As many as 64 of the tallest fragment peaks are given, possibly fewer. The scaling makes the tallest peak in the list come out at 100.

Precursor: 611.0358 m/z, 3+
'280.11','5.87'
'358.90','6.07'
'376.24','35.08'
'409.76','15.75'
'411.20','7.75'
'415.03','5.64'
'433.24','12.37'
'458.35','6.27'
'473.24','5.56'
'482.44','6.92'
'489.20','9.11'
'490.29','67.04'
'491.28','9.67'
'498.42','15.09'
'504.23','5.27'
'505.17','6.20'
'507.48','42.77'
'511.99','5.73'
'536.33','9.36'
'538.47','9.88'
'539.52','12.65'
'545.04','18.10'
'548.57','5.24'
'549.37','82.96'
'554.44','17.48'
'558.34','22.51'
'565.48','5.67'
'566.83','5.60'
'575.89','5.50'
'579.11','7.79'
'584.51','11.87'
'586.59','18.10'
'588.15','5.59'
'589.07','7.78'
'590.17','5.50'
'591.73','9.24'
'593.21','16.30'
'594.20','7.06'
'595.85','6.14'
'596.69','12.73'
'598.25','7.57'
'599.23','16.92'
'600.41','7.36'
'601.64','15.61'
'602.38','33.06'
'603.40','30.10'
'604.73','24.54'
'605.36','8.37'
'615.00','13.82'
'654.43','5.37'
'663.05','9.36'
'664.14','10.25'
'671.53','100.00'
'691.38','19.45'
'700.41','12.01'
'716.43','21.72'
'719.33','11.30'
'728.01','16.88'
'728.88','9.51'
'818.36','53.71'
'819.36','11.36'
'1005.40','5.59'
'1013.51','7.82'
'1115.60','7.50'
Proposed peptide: (tmt)-SPSSMVPSILINK(tmt), 0.99
Mods: a TMT 6/10/11-plex tag on the N-terminus and a TMT 6/10/11-plex tag on K13
Elemental formula: C76[13C]8H145N17[15N]2O23S
Matched intensity: 59%
Cleavages seen: 8 of 12
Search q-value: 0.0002
From protein: Glutathione hydrolase 5 proenzyme (GGT5, P36269)
Residues: 467-479
Species: Homo sapiens
Neutral mass: 1830.086 Da
Residues the ladder does not order: S1-S4, S8-I9
Identified fragments: [(376.24, "y1"), (490.29, "y2"), (603.40, "y3"), (716.43, "y4"), (358.90, "y4^2+"), (1013.51, "y7"), (507.48, "y7^2+"), (588.15, "b4"), (719.33, "b5"), (818.36, "b6"), (409.76, "b6^2+"), (458.35, "b7^2+"), (1115.60, "b9"), (558.34, "b9^2+"), (615.00, "b10^2+"), (671.53, "b11^2+"), (498.42, "y7-H2O^2+"), (700.41, "y11-H2O^2+"), (549.37, "b9-H2O^2+"), (691.38, "a5"), (605.36, "parent-H2O^3+"), (491.28, "y2 iso1"), (819.36, "b6 iso1")]

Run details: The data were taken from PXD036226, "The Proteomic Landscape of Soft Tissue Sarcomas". Species sampled: Homo sapiens. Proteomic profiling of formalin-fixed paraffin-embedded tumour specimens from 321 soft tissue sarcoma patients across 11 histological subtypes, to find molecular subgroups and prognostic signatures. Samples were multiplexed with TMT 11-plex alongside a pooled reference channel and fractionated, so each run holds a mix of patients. Sample conditions: material: formalin-fixed paraffin-embedded tumour tissue; clinical group: soft tissue sarcoma; mixed: 10 sarcoma patient samples plus pooled reference; fraction: high-pH fraction 05. The protein sample was treated with trypsin for digestion. Instrument: Orbitrap Fusion Lumos; fragmentation: CID. Fragment masses are of low resolution, good to about 0.5 m/z.